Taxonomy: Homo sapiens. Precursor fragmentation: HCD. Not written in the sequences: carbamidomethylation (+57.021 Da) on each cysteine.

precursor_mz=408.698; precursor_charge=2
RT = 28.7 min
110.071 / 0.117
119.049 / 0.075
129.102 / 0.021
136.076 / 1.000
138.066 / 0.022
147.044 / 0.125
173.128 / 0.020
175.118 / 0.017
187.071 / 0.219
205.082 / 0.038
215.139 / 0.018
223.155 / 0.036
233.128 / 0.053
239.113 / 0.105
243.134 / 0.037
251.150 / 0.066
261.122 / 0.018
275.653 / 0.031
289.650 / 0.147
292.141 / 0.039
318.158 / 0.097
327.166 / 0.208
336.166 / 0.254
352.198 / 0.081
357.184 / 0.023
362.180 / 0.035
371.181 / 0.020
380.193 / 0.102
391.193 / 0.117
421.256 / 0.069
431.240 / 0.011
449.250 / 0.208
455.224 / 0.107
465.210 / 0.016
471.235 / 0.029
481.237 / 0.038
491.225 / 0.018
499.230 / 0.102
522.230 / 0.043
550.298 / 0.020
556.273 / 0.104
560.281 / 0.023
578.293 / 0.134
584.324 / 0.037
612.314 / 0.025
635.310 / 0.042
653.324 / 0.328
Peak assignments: 205.082 is y2 | 455.224 is y4 | 556.273 is y5 | 653.324 is y6 | 327.166 is y6²⁺ | 261.122 is b2 | 499.230 is b4 | 612.314 is b5 | 371.181 is b6²⁺ | 187.071 is y2-H2O | 635.310 is y6-H2O | 318.158 is y6-H2O²⁺ | 362.180 is b6-H2O²⁺ | 233.128 is a2 | 471.235 is a4 | 215.139 is int(IE-CO) | 223.155 is int(HI-CO) | 239.113 is int(TH) | 243.134 is int(IE) | 251.150 is int(HI) | 336.166 is int(PTH) | 352.198 is int(THI) | 380.193 is int(HIE) | 449.250 is int(PTHI) | 481.237 is int(THIE) | 578.293 is int(PTHIE) | 110.071 is imm. H | 136.076 is imm. Y
Candidate: YPTHIEG - confident, 99%
Elemental formula: C37H53N9O12; Monoisotopic mass: 815.3814 Da; Backbone bonds with an ion: 6 of 6; Protein match: Thioredoxin reductase 2, mitochondrial (TXNRD2, Q9NNW7); Residues: 194-200; Taxon: Homo sapiens; Precursor neutral mass: 815.381 Da